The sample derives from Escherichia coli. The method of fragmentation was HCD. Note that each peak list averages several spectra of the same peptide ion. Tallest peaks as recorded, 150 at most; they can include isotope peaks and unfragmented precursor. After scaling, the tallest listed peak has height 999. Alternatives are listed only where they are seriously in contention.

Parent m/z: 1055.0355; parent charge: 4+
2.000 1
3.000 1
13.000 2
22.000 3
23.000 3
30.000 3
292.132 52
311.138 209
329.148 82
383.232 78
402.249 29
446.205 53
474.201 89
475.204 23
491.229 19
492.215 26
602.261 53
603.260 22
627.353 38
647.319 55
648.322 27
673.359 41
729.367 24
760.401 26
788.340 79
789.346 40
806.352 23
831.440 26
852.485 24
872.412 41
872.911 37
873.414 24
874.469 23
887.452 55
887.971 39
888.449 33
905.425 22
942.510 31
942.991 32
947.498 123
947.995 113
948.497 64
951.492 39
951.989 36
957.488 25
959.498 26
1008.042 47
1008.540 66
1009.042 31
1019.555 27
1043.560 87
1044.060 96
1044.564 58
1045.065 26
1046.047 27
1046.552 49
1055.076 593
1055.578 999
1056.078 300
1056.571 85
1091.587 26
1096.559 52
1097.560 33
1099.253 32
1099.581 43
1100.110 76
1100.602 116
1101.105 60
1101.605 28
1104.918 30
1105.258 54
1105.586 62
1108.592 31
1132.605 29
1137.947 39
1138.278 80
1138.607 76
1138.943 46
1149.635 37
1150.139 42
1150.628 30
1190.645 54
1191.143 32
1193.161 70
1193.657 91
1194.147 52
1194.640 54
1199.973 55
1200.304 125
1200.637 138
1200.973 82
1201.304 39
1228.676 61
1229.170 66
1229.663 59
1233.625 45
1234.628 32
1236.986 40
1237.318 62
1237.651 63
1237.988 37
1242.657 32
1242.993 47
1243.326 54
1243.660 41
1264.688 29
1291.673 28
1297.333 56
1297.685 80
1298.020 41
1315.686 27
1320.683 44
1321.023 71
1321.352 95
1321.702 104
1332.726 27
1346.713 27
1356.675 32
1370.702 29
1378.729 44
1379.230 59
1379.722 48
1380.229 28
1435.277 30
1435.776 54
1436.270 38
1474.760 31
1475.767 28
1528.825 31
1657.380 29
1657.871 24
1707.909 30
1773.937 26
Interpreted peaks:
- y(5), 647.319
- y(6) +L, 760.401
- y(7) +A, 831.440
- y(8) +Q, 959.498
- y(9) +H, 1096.559
- y(10) +H, 1233.625
- y(11) +L, 1346.713
- y(12) +Q, 1474.760
- y(14) +WL, 1773.937
- y(14)(2+), 887.452
- y(15)(2+) +Q, 951.492
- y(16)(2+) +L, 1008.042
- y(17)(2+) +A, 1043.560
- y(18)(2+) +I, 1100.110
- y(19)(2+) +V, 1149.635
- y(20)(2+) +S, 1193.161
- y(21)(2+) +A, 1228.676
- y(24)(2+) +DNA, 1378.729
- y(25)(2+) +I, 1435.277
- y(29)(3+), 1104.918
- y(30)(3+) +V, 1137.947
- y(31)(3+) +W, 1199.973
- y(32)(3+) +Q, 1242.657
- y(34)(3+) +AY, 1320.683
- b(3) +EQA, 329.148
- b(4) +Y, 492.215
- b(6) +QW, 806.352
- b(7) +V, 905.425
- b(23)(2+), 1315.686
- y(12)-NH3(2+), 729.367
- y(15)-H2O(2+), 942.510
- y(15)-NH3(2+), 942.991
- y(18)-NH3(2+), 1091.587
- b(3)-H2O, 311.138
- b(4)-H2O, 474.201
- b(5)-H2O, 602.261
- b(6)-H2O, 788.340
- b(15)-H2O(2+), 872.412
- int. YQ, 292.132
- int. QAYQ, 491.229
- b(4)-H2O M+1, 475.204
- b(5)-H2O M+1, 603.260
- y(5) M+1, 648.322
- b(6)-H2O M+1, 789.346
- b(15)-H2O(2+) M+1, 872.911
- b(15)-H2O(2+) M+2, 873.414
- y(15)(2+) M+1, 951.989
- y(16)(2+) M+1, 1008.540
- y(16)(2+) M+2, 1009.042
- y(17)(2+) M+1, 1044.060
- y(17)(2+) M+2, 1044.564
- y(17)(2+) M+3, 1045.065
- y(9) M+1, 1097.560
- y(18)(2+) M+1, 1100.602
- y(18)(2+) M+2, 1101.105
- y(18)(2+) M+3, 1101.605
- y(29)(3+) M+1, 1105.258
- y(29)(3+) M+2, 1105.586
- y(30)(3+) M+1, 1138.278
- y(30)(3+) M+2, 1138.607
- y(30)(3+) M+3, 1138.943
- y(19)(2+) M+1, 1150.139
- y(19)(2+) M+2, 1150.628
- y(20)(2+) M+1, 1193.657
- y(20)(2+) M+2, 1194.147
- y(20)(2+) M+3, 1194.640
- y(31)(3+) M+1, 1200.304
- y(31)(3+) M+2, 1200.637
- y(31)(3+) M+3, 1200.973
- y(21)(2+) M+1, 1229.170
- y(21)(2+) M+2, 1229.663
- y(10) M+1, 1234.628
- y(32)(3+) M+1, 1242.993
- y(32)(3+) M+2, 1243.326
- y(32)(3+) M+3, 1243.660
- y(34)(3+) M+1, 1321.023
- y(34)(3+) M+2, 1321.352
- y(34)(3+) M+3, 1321.702
- y(24)(2+) M+1, 1379.230
- y(24)(2+) M+2, 1379.722
- y(24)(2+) M+3, 1380.229
- y(25)(2+) M+1, 1435.776
- y(25)(2+) M+2, 1436.270
- y(12) M+1, 1475.767
Possible peptides:
- EQAYQWVEEGKIDNAASVIALQWLQLHHQALKNEWA: 99%
PTMs: none | Formula: C192H286N52O56 | Calculated monoisotopic mass: 4216.1130 Da | Backbone bonds with an ion: 25 of 35 | Protein: ADP-ribose pyrophosphatase (nudF, Q93K97) | Protein's organism: Escherichia coli | Residues whose order the peaks leave open: E1-Q2, E8-K11, D13-A15, K32-A36